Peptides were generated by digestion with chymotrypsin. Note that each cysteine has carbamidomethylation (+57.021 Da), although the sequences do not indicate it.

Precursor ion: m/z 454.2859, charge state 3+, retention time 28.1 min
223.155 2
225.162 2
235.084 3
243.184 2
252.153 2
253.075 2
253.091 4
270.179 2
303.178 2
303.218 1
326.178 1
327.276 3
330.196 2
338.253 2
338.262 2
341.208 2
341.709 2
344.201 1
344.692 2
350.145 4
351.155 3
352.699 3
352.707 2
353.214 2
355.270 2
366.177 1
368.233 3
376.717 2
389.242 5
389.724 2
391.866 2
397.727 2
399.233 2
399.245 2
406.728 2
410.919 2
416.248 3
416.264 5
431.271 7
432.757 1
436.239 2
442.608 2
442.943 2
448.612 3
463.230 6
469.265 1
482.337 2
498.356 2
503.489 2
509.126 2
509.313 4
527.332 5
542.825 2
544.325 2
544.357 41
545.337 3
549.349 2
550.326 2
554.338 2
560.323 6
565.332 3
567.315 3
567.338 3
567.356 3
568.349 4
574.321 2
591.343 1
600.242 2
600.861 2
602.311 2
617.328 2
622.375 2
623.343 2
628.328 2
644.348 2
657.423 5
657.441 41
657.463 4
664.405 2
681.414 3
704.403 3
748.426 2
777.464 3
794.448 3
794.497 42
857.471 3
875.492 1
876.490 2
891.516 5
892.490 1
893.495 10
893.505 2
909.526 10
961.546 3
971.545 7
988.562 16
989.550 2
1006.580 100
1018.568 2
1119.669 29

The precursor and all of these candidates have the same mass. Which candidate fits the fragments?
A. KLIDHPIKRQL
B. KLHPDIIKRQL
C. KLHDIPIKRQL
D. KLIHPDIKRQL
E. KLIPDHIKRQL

Best fit: E
Ion matches (b and y): 8 for A, 6 for B, 6 for C, 8 for D and 11 for E.

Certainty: 99%
Assigned peaks: [(1006.580, "y8"), (794.497, "y6"), (544.357, "y4"), (657.441, "y5"), (1119.669, "y9"), (988.562, "y8-H2O"), (909.526, "y7"), (463.230, "internal-IPDH"), (527.332, "y4-NH3"), (389.242, "y6-NH3 2+"), (891.516, "y7-H2O"), (416.264, "y3"), (253.091, "internal-DH"), (350.145, "internal-PDH"), (327.276, "a3"), (448.612, "prec-NH3 3+"), (777.464, "y6-NH3"), (704.403, "b6"), (567.356, "b5"), (989.550, "y8-NH3"), (399.233, "y3-NH3"), (355.270, "b3"), (550.326, "b5-NH3"), (352.707, "b6 2+"), (225.162, "b2-NH3"), (366.177, "internal-DHI"), (892.490, "y7-NH3")]